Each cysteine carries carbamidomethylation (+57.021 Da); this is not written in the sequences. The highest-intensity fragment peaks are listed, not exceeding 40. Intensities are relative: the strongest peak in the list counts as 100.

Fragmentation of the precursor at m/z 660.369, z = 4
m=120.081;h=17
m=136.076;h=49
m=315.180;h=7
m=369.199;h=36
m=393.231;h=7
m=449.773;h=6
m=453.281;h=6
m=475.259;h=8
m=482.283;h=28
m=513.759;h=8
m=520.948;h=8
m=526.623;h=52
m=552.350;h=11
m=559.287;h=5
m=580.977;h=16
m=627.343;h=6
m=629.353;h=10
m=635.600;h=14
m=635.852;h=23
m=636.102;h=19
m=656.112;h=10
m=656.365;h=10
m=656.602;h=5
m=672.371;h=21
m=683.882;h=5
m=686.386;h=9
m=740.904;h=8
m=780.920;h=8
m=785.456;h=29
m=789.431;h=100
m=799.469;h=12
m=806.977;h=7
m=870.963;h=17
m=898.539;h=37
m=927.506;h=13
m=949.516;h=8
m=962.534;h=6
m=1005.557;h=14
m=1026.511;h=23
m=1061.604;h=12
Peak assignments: 789.431 = y14^2+; 526.623 = y14^3+; 136.076 = immonium Y; 898.539 = b8; 369.199 = y3; 785.456 = b7; 482.283 = y4; 1026.511 = y9; 635.852 = y22^4+ 13C; 672.371 = b6; 636.102 = y22^4+ 13C2; 870.963 = y15^2+; 120.081 = immonium F; 580.977 = y15^3+; 635.600 = y22^4+; 1005.557 = b18^2+; 927.506 = y16^2+; 1061.604 = b9; 552.350 = internal-PNLKV; 656.365 = y17^3+; 629.353 = y5; 656.112 = precursor-NH3^4+; 686.386 = internal-PSFQLI; 780.920 = y14-NH3^2+; 513.759 = y9^2+; 740.904 = y13^2+; 315.180 = y5^2+; 806.977 = b14^2+; 453.281 = internal-PNLK; 627.343 = y11^2+; 559.287 = b5; 683.882 = y12^2+
Peptide call: VPSFQLILYPNLKVPANDFIGHR 98%
Theoretical neutral mass: 2637.4431 Da | Intensity explained: 91% | Cleavages seen: 13 of 22

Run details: The sample: run type: standard. Spectra were acquired by HCD fragmentation. The peptides are synthetic standards.